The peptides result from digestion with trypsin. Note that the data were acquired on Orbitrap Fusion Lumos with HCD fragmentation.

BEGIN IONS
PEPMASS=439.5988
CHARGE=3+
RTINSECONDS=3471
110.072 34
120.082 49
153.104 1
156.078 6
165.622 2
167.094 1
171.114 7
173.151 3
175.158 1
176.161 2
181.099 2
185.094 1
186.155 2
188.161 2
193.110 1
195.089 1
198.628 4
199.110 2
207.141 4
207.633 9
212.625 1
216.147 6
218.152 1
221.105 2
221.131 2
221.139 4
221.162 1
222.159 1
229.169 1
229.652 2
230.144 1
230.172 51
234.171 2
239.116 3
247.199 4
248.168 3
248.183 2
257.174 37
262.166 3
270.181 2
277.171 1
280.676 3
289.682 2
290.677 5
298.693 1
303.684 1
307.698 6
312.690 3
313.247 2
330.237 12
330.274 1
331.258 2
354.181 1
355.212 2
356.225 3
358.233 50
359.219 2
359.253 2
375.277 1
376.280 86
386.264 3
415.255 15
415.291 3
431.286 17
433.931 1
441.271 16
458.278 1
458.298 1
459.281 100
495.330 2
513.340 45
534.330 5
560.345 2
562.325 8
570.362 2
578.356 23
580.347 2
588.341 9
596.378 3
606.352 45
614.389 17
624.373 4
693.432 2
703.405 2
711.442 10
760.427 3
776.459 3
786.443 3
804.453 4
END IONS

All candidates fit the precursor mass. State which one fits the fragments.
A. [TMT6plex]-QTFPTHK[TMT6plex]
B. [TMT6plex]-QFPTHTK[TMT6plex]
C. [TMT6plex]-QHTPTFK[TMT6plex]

The answer is [TMT6plex]-QTFPTHK[TMT6plex], option A.

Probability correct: 99%
Marked peaks: 110.072 = immonium H, 120.082 = immonium F, 171.114 = int. PT-CO, 181.099 = int. PT-H2O, 199.110 = int. PT, 221.105 = int. TH-H2O, 230.172 = cleaved tag, 239.116 = int. TH, 257.174 = y2^2, 298.693 = y3-H2O^2, 307.698 = y3^2, 330.237 = a1, 356.225 = y4^2, 358.233 = b1, 359.253 = y1-NH3, 376.280 = y1, 431.286 = a2, 441.271 = b2-H2O, 459.281 = b2, 495.330 = y2-H2O, 513.340 = y2, 578.356 = a3, 588.341 = b3-H2O, 596.378 = y3-H2O, 606.352 = b3, 614.389 = y3, 693.432 = y4-H2O, 703.405 = b4, 711.442 = y4, 776.459 = a5, 786.443 = b5-H2O, 804.453 = b5